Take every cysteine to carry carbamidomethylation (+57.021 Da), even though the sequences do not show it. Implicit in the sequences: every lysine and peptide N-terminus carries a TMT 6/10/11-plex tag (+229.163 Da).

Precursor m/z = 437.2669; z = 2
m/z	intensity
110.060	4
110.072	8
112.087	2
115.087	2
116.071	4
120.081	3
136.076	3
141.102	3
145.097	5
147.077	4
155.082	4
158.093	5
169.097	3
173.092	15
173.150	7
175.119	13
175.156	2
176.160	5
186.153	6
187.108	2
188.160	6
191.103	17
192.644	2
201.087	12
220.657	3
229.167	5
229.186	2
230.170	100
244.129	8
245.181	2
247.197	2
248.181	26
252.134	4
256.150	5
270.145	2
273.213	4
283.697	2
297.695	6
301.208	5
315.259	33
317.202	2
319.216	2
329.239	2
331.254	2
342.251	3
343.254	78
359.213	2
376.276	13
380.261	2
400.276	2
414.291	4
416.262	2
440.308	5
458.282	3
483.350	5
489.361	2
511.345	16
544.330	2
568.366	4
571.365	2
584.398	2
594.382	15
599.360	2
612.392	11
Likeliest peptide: IPATATA
Confidence: probable
Calculated mass: 872.5170 Da | Bonds covered: 5 of 6 | Observed mass: 872.519 Da | Stretches of unproven order: T6-A7
Explained peaks: y2-H2O at 173.092; y2 at 191.103; intact tag at 230.170; y3-H2O at 244.129; internal PAT-H2O at 252.134; internal PAT at 270.145; a1 at 315.259; b1 at 343.254; b2 at 440.308; a3 at 483.350; b3 at 511.345; a4 at 584.398; b4-H2O at 594.382; b4 at 612.392

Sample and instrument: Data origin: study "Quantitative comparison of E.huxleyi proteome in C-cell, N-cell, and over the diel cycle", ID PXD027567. The sample was prepared from Emiliania huxleyi. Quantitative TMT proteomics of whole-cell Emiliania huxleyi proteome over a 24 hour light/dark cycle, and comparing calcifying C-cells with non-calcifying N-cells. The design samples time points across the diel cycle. The proteins were cleaved with trypsin. Fragment spectra were generated by HCD and measured on Q Exactive HF.